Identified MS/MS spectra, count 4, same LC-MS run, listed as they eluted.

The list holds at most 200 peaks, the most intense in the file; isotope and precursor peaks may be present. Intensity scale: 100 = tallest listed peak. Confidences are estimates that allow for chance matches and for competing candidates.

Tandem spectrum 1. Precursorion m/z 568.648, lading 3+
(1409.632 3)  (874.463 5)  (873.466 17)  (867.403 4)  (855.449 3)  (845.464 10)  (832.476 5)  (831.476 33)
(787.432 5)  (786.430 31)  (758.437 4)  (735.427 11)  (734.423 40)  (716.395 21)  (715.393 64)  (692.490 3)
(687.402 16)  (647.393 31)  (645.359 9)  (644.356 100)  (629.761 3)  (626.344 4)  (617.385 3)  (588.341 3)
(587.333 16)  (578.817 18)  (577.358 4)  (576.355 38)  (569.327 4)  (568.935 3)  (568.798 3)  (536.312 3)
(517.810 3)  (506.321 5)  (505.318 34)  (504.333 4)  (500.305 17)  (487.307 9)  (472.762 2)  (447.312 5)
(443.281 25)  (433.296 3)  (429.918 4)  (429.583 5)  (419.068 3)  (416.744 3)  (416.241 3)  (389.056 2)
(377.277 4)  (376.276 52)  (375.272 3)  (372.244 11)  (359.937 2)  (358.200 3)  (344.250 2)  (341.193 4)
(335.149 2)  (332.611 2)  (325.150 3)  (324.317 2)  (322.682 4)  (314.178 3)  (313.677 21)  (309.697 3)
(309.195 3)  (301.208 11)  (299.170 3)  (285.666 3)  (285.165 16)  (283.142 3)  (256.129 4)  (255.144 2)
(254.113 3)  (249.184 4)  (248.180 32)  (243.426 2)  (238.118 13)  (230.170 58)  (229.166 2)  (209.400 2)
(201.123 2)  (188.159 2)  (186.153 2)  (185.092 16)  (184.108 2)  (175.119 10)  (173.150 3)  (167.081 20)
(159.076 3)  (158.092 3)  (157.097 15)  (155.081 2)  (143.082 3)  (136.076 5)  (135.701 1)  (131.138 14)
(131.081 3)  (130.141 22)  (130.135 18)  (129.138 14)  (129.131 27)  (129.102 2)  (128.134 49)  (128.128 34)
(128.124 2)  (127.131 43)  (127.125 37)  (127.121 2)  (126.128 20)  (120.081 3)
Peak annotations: y1 +K[TMT6plex] 376.28, y2 +E 505.32, y3 +A 576.36, y4 +A 647.39, y5 +S 734.42, y6 +P 831.48, y6(2+) 416.24, b1 +[TMT6plex]-A 301.21, b2 +A 372.24, b3 +A 443.28, b4 +G 500.31, b5 +S 587.33, b6 +G 644.36, b7 +A 715.39, b8 +A 786.43, b9 +S 873.47, y2-H2O 487.31, b6-H2O 626.34, b9-H2O 855.45, a2 344.25, a7 687.40, a8 758.44, a9 845.46, int(AS-CO) 131.08, int(AA) 143.08, int(SP-CO) 157.10, int(AS) 159.08, int(SP-H2O) 167.08, int(SP) 185.09, int(ASP-H2O) 238.12, int(ASP) 256.13, tag ion 230.17, tag reporter 126.13, tag reporter 127.12, tag reporter 127.13, tag reporter 127.13, tag reporter 128.12, tag reporter 128.13, tag reporter 128.13, tag reporter 129.13, tag reporter 129.14, tag reporter 130.14, tag reporter 130.14, tag reporter 131.14, y1 isotope 377.28, y6(2+) isotope 416.74, y2 isotope 506.32, y3 isotope 577.36, b5 isotope 588.34, b6 isotope 645.36, b7 isotope 716.40, y5 isotope 735.43, b8 isotope 787.43, y6 isotope 832.48, b9 isotope 874.46
Candidate sequences:
* [TMT6plex]-AAAGSGAASPSAAEK[TMT6plex] (secure)
Modified residues: a TMT 6/10/11-plex tag on the N-terminus and a TMT 6/10/11-plex tag on K15
Source protein: Myristoylated alanine-rich C-kinase substrate (MARCKS, P29966)

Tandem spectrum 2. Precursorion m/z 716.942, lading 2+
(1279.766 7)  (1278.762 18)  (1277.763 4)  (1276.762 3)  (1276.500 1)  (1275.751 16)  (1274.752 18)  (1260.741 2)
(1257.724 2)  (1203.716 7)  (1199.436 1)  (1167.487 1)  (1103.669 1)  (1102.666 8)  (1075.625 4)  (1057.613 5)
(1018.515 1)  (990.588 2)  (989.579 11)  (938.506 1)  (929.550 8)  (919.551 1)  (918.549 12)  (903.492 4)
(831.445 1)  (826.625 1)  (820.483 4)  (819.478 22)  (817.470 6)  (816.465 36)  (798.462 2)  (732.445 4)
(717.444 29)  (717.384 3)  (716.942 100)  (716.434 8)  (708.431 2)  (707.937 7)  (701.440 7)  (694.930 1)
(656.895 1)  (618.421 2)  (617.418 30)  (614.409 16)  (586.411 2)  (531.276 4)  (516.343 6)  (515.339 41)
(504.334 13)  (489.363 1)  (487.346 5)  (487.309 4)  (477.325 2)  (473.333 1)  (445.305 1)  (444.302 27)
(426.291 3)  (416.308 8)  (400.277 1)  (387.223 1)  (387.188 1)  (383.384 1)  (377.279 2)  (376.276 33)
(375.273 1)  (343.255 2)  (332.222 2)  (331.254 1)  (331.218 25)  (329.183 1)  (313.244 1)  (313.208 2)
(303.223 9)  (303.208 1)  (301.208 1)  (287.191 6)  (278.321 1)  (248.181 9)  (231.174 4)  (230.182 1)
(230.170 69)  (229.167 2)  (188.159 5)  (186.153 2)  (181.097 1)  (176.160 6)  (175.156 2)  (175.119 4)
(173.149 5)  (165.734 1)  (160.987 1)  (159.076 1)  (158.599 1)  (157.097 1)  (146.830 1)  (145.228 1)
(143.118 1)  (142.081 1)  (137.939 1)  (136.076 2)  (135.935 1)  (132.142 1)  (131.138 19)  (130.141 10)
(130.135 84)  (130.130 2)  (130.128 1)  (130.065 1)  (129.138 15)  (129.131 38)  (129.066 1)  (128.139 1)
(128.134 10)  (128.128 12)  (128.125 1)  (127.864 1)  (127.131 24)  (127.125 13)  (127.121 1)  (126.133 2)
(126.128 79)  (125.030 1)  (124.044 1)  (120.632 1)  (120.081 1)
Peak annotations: y1 +K[TMT6plex] 376.28, y2 +Q 504.33, y3 +L 617.42, y4 +D 732.45, y5 +S 819.48, y6 +V 918.55, y7 +A 989.58, y8 +L 1102.67, b1 +[TMT6plex]-T 331.22, b2 +L 444.30, b3 +A 515.34, b4 +V 614.41, b5 +S 701.44, b6 +D 816.47, b7 +L 929.55, b8 +Q 1057.61, y2-NH3 487.31, b2-H2O 426.29, b6-H2O 798.46, a1 303.22, a2 416.31, a3 487.35, a4 586.41, p-H2O(2+) 707.94, p(2+) 716.94, tag ion 230.17, tag reporter 126.13, tag reporter 126.13, tag reporter 127.12, tag reporter 127.13, tag reporter 127.13, tag reporter 128.13, tag reporter 128.13, tag reporter 128.13, tag reporter 128.14, tag reporter 129.13, tag reporter 129.14, tag reporter 130.13, tag reporter 130.13, tag reporter 130.14, tag reporter 130.14, tag reporter 131.14, tag reporter isotope 132.14, tag ion isotope 231.17, b1 isotope 332.22, y1 isotope 377.28, b2 isotope 445.31, b3 isotope 516.34, y3 isotope 618.42, p(2+) isotope 717.44, b6 isotope 817.47, y5 isotope 820.48, y6 isotope 919.55, y7 isotope 990.59, y8 isotope 1103.67
Candidate sequences:
* [TMT6plex]-TLAVSDLQK[TMT6plex] (secure)
Modified residues: a TMT 6/10/11-plex tag on the N-terminus and a TMT 6/10/11-plex tag on K9
Source protein: Glyoxalase domain-containing protein 4 (GLOD4, Q9HC38)

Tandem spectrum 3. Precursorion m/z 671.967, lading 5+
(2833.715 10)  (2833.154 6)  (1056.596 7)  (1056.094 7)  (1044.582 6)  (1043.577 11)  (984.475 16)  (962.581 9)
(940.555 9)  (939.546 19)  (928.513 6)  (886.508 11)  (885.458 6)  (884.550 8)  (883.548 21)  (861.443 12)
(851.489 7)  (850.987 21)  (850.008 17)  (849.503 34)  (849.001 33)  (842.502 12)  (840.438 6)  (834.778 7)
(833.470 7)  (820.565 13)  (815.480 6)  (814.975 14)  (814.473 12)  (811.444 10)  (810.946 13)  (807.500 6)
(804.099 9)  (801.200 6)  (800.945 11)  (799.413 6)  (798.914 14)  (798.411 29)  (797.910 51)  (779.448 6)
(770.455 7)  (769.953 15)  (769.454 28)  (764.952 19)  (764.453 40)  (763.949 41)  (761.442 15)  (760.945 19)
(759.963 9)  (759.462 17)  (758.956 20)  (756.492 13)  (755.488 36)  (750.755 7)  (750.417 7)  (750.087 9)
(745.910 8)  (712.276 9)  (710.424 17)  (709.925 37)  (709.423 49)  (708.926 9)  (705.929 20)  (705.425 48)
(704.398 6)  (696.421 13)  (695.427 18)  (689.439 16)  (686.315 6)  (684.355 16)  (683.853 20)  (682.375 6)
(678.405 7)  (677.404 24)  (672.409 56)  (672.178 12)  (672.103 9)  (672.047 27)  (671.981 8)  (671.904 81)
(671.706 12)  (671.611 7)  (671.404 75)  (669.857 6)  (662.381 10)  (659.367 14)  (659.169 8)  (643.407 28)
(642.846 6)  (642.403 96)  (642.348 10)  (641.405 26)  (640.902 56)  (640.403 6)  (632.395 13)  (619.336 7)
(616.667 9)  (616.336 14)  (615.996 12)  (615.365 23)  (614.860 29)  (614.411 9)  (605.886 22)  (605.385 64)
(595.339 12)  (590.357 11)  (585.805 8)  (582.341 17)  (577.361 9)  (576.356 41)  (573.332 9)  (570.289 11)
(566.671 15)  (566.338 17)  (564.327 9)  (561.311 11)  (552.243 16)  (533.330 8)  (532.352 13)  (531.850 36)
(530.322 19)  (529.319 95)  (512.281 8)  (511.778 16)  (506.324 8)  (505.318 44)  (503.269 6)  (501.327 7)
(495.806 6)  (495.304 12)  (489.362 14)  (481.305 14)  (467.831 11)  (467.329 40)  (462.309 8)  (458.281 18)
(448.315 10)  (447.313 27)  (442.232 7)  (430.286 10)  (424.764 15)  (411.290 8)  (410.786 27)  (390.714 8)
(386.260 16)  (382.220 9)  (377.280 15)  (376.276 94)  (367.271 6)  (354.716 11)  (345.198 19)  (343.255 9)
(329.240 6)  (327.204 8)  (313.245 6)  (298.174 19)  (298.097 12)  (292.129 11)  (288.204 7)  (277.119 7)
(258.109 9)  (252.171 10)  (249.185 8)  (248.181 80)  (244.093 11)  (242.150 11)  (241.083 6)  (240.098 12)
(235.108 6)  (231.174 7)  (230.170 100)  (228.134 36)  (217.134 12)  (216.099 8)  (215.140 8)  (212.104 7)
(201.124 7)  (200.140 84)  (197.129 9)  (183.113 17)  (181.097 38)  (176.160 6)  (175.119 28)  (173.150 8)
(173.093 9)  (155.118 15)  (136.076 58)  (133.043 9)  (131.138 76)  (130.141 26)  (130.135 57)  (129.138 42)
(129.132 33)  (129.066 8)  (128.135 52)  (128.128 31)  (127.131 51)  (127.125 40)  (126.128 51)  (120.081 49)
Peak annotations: y1 +K[TMT6plex] 376.28, y2 +E 505.32, y3 +A 576.36, y4 +T 677.40, y11(2+) 709.42, y12(2+) +V 758.96, b1 +[TMT6plex]-D 345.20, b2 +L 458.28, b3 +A 529.32, b4 +I 642.40, b5 +L 755.49, b6 +Q 883.55, b7 +C[Carbamidomethyl] 1043.58, b9(2+) +HG 619.34, b10(2+) +E 683.85, b12(2+) +LD 797.91, a2 430.29, a3 501.33, a4 614.41, int(GAL) 242.15, imm(F) 120.08, imm(C(cam)) 133.04, tag ion 230.17, tag reporter 126.13, tag reporter 127.13, tag reporter 127.13, tag reporter 128.13, tag reporter 128.14, tag reporter 129.13, tag reporter 129.14, tag reporter 130.14, tag reporter 130.14, tag reporter 131.14, tag ion isotope 231.17, y1 isotope 377.28, y2 isotope 506.32, b3 isotope 530.32, y3 isotope 577.36, b4 isotope 643.41, y4 isotope 678.41, b10(2+) isotope 684.36, y11(2+) isotope 709.93, y11(2+) 2nd isotope 710.42, b5 isotope 756.49, y12(2+) isotope 759.46, y12(2+) 2nd isotope 759.96, b12(2+) isotope 798.41, b12(2+) 2nd isotope 798.91, b12(2+) 3rd isotope 799.41, b6 isotope 884.55, b7 isotope 1044.58
Candidate sequences:
* [TMT6plex]-DLAILQC[Carbamidomethyl]HGELDPM[Oxidation]VPVRFGALTAEK[TMT6plex] with an M+1 precursor (probable)
* [TMT6plex]-DLAILQC[Carbamidomethyl]HGELDP[Oxidation]MVPVRFGALTAEK[TMT6plex] with an M+1 precursor (outside chance)
Modified residues: a TMT 6/10/11-plex tag on the N-terminus, carbamidomethylation on C7, oxidation on M14 and a TMT 6/10/11-plex tag on K26
Source protein: Acyl-protein thioesterase 2 (LYPLA2, O95372)

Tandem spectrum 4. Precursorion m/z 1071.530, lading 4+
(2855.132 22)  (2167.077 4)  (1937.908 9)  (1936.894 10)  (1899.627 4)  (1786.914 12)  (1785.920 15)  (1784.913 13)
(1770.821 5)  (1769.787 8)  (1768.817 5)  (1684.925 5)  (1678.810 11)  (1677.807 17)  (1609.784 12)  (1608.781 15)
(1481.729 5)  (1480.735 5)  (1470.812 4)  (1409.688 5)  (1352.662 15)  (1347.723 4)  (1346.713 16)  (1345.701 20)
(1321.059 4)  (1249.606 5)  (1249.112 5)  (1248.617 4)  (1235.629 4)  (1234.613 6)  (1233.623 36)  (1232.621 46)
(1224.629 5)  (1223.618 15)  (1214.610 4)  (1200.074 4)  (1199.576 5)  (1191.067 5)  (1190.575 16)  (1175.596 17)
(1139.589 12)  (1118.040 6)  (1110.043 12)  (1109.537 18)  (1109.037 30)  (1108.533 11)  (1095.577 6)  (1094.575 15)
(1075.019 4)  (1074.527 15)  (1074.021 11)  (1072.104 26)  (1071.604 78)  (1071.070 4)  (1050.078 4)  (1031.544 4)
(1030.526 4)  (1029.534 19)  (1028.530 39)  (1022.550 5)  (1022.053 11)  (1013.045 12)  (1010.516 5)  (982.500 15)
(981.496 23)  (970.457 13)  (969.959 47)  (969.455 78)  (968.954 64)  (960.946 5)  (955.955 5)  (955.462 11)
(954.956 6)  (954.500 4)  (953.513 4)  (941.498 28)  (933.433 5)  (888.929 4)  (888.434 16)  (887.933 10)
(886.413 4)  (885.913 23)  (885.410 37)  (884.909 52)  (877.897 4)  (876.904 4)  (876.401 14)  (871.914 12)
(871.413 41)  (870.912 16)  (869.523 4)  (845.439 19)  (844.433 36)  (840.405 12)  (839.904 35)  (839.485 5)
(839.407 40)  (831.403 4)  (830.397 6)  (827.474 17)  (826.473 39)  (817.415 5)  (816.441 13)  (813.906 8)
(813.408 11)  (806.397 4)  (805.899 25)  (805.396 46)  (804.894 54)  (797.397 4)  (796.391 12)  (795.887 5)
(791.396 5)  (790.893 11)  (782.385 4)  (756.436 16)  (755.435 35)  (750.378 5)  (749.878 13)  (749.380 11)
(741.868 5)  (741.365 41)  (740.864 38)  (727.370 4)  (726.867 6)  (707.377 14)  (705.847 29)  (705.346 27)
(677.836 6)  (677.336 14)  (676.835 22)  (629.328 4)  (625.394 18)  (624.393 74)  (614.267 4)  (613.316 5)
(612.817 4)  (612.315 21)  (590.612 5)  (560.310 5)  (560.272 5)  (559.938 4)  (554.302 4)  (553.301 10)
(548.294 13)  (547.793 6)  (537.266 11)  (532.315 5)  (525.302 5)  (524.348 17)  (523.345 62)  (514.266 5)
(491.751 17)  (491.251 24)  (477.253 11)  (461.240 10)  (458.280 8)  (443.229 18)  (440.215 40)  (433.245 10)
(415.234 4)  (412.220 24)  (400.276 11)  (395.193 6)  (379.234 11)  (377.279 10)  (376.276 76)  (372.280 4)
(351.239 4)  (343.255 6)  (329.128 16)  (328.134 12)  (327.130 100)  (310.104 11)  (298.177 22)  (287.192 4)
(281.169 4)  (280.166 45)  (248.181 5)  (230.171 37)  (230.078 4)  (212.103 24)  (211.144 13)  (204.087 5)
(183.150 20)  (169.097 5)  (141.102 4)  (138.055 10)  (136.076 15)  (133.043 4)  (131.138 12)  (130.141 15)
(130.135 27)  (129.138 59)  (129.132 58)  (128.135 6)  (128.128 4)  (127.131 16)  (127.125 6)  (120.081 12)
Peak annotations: y1 +K[TMT6plex] 376.28, y2 +F 523.35, y3 +T 624.39, y4 +M 755.44, y5 +A 826.47, y6 +D 941.50, y7 +S 1028.53, y8 +F 1175.60, y9 +G 1232.62, y10 +L 1345.70, y14 1784.91, b1 +[TMT6plex]-G 287.19, b2 +I 400.28, b4 +FC[Carbamidomethyl] 707.38, b5 +H 844.43, b6 +H 981.50, b6(2+) 491.25, b7 +L 1094.58, b7(2+) 547.79, b8 +E 1223.62, b8(2+) 612.32, b9 +E 1352.66, b9(2+) 676.84, b10 +G 1409.69, b10(2+) 705.35, b11 +A 1480.74, b11(2+) 740.86, b12 +Q 1608.78, b12(2+) 804.89, b13 +C[Carbamidomethyl] 1768.82, b13(2+) 884.91, b14(2+) +P 933.43, b15 +A 1936.89, b15(2+) 968.95, b17(2+) +PL 1074.02, y7-H2O 1010.52, y9-H2O 1214.61, b12-H2O(2+) 795.89, b13-NH3(2+) 876.40, b18-H2O(2+) 1108.53, a2 372.28, a5 816.44, int(PA-CO) 141.10, int(PA) 169.10, int(PL-CO) 183.15, int(PL) 211.14, int(PN) 212.10, int(ND) 230.08, int(PLS-H2O) 280.17, int(PLS) 298.18, int(PND) 327.13, int(C[Carbamidomethyl]PA) 329.13, int(PAPL) 379.23, int(PNDL) 440.22, int(PLSY) 461.24, int(PNDLL) 553.30, int(PLSYV) 560.31, int(PAPLSY) 629.33, imm(F) 120.08, imm(C(cam)) 133.04, imm(Y) 136.08, tag ion 230.17, tag reporter 127.13, tag reporter 127.13, tag reporter 128.13, tag reporter 128.14, tag reporter 129.13, tag reporter 129.14, tag reporter 130.14, tag reporter 130.14, tag reporter 131.14, int(PLS-H2O) isotope 281.17, int(PND) isotope 328.13, y1 isotope 377.28, b6(2+) isotope 491.75, y2 isotope 524.35, b7(2+) isotope 548.29, int(PNDLL) isotope 554.30, b8(2+) isotope 612.82, b8(2+) 2nd isotope 613.32, y3 isotope 625.39, b9(2+) isotope 677.34, b9(2+) 2nd isotope 677.84, b10(2+) isotope 705.85, b11(2+) isotope 741.37, b11(2+) 2nd isotope 741.87, y4 isotope 756.44, b12-H2O(2+) isotope 796.39, b12(2+) isotope 805.40, b12(2+) 2nd isotope 805.90, b12(2+) 3rd isotope 806.40, y5 isotope 827.47, b5 isotope 845.44, b13-NH3(2+) isotope 876.90, b13(2+) isotope 885.41, b13(2+) 2nd isotope 885.91, b13(2+) 3rd isotope 886.41, b15(2+) isotope 969.46, b15(2+) 2nd isotope 969.96, b15(2+) 3rd isotope 970.46, b6 isotope 982.50, y7 isotope 1029.53, b17(2+) isotope 1074.53, b17(2+) 2nd isotope 1075.02, b7 isotope 1095.58, b18-H2O(2+) isotope 1109.04, b18-H2O(2+) 2nd isotope 1109.54, b18-H2O(2+) 3rd isotope 1110.04, b8 isotope 1224.63, y9 isotope 1233.62, y10 isotope 1346.71, y10 2nd isotope 1347.72, b11 isotope 1481.73, b12 isotope 1609.78, y14 isotope 1785.92, y14 2nd isotope 1786.91, b15 isotope 1937.91
Candidate sequences:
* [TMT6plex]-GIFC[Carbamidomethyl]HHLEEGAQC[Carbamidomethyl]PAPLSYVPNDLLGFSDAMTFK[TMT6plex] with an M+3 precursor (probable)
* [TMT6plex]-GIFC[Carbamidomethyl]HHLEEGAQC[Carbamidomethyl]PAPLSYVPN[Deamidated]DLLGFSDAMTFK[TMT6plex] with an M+2 precursor (outside chance)
Modified residues: a TMT 6/10/11-plex tag on the N-terminus, carbamidomethylation on C4, carbamidomethylation on C13 and a TMT 6/10/11-plex tag on K34
Source protein: UDP-glucuronosyltransferase 1A10 (UGT1A10, Q9HAW8)

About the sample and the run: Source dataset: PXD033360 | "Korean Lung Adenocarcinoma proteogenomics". The biological source of the sample is Homo sapiens. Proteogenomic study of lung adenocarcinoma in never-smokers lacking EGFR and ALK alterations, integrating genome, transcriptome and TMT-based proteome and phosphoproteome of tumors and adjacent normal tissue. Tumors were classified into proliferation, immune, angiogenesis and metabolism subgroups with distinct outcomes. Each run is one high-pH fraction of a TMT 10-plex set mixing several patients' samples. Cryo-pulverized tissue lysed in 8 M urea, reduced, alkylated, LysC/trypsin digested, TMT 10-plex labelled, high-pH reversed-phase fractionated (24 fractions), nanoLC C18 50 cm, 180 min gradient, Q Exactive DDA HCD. The sample: material: lung tissue; clinical group: never-smoker lung adenocarcinoma without EGFR or ALK alteration; extract: tryptic peptides, high-pH reversed-phase fraction, global proteome; fraction: 8. The proteins had been digested by trypsin. Spectra were acquired by HCD fragmentation; the instrument was Q Exactive.